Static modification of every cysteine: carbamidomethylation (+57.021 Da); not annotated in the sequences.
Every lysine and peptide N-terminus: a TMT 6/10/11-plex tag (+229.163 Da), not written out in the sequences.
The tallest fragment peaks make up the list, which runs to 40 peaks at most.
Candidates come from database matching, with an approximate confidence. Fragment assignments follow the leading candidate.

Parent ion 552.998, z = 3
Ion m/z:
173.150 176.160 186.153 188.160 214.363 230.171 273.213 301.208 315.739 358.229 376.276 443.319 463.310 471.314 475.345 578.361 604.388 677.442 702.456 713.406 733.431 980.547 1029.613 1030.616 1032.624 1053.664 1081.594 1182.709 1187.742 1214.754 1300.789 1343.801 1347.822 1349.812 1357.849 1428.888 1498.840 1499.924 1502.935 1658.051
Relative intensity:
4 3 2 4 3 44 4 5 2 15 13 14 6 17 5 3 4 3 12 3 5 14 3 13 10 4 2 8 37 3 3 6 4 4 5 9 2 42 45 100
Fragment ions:
230.171: whole tag
376.276: y1
463.310: y2
677.442: y4
702.456: b2
980.547: b4
1081.594: b5
Peptide call: KDYDTLSK
ID confidence: 90%
Modifications: only the fixed ones | Elemental formula: C66[13C]12H128N13[15N]3O22 | Monoisotopic mass: 1655.9703 Da | Bonds covered: 5 of 7 | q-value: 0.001 | Protein: BAR/IMD domain-containing adapter protein 2-like 1 (BAIAP2L1, Q9UHR4) | Location: 272-279 | Residues the ladder does not order: K1-D2, Y3-D4

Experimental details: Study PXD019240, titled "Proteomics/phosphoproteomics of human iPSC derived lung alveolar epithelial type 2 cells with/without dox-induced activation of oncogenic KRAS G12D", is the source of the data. The origin of the sample is Homo sapiens. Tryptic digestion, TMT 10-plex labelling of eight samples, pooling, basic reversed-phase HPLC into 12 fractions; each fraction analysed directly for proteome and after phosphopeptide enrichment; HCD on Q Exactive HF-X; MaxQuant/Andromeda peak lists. Sample details: strain: iPSC line with NKX2-1 GFP and SFTPC tdTomato reporters; material: iPSC-derived alveolar epithelial type 2 cells; genotype: doxycycline-inducible KRAS G12D in AAVS1; extract: whole proteome; tmt mix: doxycycline vs vehicle. The protease here was trypsin. For these measurements the instrument was Q Exactive HF-X. Peaks come from MaxQuant's processed lists, in which most multiply charged fragments are given as 1+.